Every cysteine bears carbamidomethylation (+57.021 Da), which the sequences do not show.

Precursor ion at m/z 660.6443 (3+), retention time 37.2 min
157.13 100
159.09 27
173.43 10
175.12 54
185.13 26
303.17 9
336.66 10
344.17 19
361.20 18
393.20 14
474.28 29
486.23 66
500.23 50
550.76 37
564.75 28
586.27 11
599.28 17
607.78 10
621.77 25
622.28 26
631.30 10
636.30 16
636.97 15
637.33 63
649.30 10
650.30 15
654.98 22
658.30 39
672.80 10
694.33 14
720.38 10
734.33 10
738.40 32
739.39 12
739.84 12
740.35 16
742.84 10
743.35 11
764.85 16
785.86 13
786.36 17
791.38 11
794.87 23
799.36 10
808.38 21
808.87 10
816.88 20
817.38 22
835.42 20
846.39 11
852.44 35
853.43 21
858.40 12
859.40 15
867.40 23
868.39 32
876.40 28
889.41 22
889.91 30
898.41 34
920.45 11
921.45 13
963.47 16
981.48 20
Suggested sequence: ALYSNILGEENTYLWR, carrying a calcium ion in place of two protons (+37.947 Da) at an undetermined site
Match probability: 90%
Protein: Solute carrier family 25 member 3 (Slc25a3, Q8VEM8)
Taxon: Mus musculus
What each peak is:
157.13 a2
637.33 y4
175.12 y1
852.44 y6
898.41 y14²⁺
738.40 y5
889.91 y14-H2O²⁺ 13C
474.28 y3
159.09 immonium W
185.13 b2
654.98 precursor-NH3³⁺
817.38 y13²⁺ 13C
889.41 y14-H2O²⁺
835.42 y6-NH3
816.88 y13²⁺
981.48 y7
344.17 y2-NH3
361.20 y2
599.28 y14³⁺
764.85 y12-NH3²⁺
963.47 y7-H2O
636.97 y15³⁺
720.38 y5-H2O

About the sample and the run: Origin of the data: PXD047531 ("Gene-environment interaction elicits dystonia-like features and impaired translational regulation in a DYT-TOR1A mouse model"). The specimen is from Mus musculus. Sample conditions: material: cerebral cortex; treatment: naive (no nerve injury); fraction: 5. The protease used was trypsin. Recorded with HCD fragmentation (instrument: Orbitrap Fusion).